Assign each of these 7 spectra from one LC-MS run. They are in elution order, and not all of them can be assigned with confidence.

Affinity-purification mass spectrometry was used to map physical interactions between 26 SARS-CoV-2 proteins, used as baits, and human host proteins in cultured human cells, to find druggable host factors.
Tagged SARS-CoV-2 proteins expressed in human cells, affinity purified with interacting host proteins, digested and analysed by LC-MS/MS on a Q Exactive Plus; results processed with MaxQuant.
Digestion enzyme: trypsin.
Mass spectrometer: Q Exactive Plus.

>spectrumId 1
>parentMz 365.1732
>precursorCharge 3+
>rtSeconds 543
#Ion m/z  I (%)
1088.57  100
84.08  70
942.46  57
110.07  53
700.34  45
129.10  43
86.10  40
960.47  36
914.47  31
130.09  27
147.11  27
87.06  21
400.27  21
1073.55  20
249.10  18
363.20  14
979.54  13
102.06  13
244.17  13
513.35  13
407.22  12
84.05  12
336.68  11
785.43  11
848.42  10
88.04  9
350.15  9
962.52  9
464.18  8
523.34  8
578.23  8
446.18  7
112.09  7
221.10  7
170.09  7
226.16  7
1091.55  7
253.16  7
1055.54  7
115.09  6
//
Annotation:
147.11: y1
848.42: y9
129.10: y1-H2O
130.09: y1-NH3
87.06: a1
84.08: imm K-NH3
88.04: imm D
112.09: imm R-NH3
Sequence: NMSSAGADGRK
How sure: uncertain, 60%

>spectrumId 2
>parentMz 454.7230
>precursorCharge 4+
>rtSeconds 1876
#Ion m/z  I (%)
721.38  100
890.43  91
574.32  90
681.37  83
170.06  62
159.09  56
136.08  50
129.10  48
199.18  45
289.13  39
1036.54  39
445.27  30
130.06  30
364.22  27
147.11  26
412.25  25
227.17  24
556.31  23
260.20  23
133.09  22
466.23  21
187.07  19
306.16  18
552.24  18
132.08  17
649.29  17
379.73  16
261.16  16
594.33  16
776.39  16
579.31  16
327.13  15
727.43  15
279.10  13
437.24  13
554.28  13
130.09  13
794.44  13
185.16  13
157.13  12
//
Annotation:
147.11: y1
261.16: y2
379.73: y6²⁺
437.24: y7²⁺
1036.54: y8
552.24: b5
649.29: b6
129.10: y1-H2O
130.09: y1-NH3
136.08: imm Y
Sequence: VAHEDPMYDIIRDNK
How sure: secure, 99%
Formula: C78H122N22O26S; Error: +0.4 ppm; Backbone bonds with an ion: 7 of 14; Order not shown by the fragments: V1-D5, I10-D13

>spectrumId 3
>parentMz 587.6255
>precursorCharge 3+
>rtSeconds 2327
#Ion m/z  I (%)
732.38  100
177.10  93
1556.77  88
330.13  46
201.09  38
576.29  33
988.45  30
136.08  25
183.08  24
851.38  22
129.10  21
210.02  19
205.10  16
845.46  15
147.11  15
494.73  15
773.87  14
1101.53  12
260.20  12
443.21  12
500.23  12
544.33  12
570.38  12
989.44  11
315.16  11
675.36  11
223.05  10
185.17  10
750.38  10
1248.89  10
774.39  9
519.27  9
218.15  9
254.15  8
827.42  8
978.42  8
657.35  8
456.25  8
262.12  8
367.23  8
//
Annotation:
147.11: y1
218.15: y2
851.38: y8
988.45: y9
494.73: y9²⁺
1101.53: y10
657.35: y12²⁺
750.38: y14²⁺
1556.77: y15
205.10: b2
262.12: b3
129.10: y1-H2O
177.10: a2
Sequence: GFGGEVLLHGANFDEAK
How sure: secure, 99%
Formula: C79H117N21O25; Error: +1.0 ppm; Backbone bonds with an ion: 8 of 16; Order not shown by the fragments: G1-F2, G4-E5, V6-L7, G10-E15

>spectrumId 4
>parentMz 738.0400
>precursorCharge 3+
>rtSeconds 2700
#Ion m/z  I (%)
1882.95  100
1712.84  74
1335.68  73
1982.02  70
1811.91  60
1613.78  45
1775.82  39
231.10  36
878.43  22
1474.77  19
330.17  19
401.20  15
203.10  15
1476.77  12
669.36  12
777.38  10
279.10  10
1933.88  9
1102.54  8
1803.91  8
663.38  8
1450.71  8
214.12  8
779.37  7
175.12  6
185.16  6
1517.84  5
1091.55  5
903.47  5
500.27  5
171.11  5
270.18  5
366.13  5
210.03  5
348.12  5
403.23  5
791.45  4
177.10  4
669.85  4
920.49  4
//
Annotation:
175.12: y1
1335.68: y11
1450.71: y12
1613.78: y13
1712.84: y14
1811.91: y15
1882.95: y16
1982.02: y17
231.10: b2
330.17: b3
401.20: b4
500.27: b5
203.10: a2
171.11: VA internal
270.18: VAV internal
279.10: YD internal
Sequence: TEVAVVYDPMRNELFTATR
How sure: probable, 90%
Formula: C97H154N26O31S; Error: -0.6 ppm; Backbone bonds with an ion: 8 of 18; Order not shown by the fragments: T1-E2, P9-T18

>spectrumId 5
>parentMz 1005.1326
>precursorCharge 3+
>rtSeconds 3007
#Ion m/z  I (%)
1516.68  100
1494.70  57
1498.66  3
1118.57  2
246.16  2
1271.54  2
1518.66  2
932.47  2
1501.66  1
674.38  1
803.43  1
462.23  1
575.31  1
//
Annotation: -
Sequence: no reliable match

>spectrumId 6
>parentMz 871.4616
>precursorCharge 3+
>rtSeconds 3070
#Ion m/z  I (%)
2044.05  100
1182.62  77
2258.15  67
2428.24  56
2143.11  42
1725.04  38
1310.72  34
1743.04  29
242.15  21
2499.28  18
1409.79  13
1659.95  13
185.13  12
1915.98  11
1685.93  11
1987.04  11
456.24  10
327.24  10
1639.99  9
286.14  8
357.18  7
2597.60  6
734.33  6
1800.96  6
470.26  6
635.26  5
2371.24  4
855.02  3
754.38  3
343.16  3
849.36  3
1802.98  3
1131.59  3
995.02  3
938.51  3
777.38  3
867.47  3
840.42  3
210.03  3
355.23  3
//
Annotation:
754.38: y6
867.47: y7
938.51: y8
1182.62: y10
1310.72: y11
1409.79: y12
1685.93: y14
1800.96: y15
1915.98: y16
1987.04: y17
2044.05: y18
2143.11: y19
2258.15: y20
2371.24: y21
2428.24: y22
2499.28: y23
185.13: b2
242.15: b3
355.23: b4
470.26: b5
327.24: a4
286.14: GLD internal
343.16: DVGA internal
357.18: AGLD internal
Sequence: IAGLDVGADDYLVKPFALEELHAR
How sure: secure, 99%
Formula: C119H186N30O36; Error: -0.6 ppm; Backbone bonds with an ion: 16 of 23; Order not shown by the fragments: Y11-L12, P15-F16, E19-R24

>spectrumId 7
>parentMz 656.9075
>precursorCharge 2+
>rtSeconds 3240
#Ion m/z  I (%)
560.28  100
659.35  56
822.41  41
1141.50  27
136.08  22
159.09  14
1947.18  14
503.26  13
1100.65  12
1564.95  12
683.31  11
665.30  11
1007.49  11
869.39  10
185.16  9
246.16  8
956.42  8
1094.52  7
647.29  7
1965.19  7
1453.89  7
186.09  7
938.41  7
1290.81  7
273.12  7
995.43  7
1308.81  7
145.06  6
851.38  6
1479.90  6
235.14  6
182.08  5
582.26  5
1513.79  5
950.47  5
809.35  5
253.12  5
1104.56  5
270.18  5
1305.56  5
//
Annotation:
1100.65: y10
185.16: a2
Sequence: LVTDELVIALVK
How sure: uncertain, 60%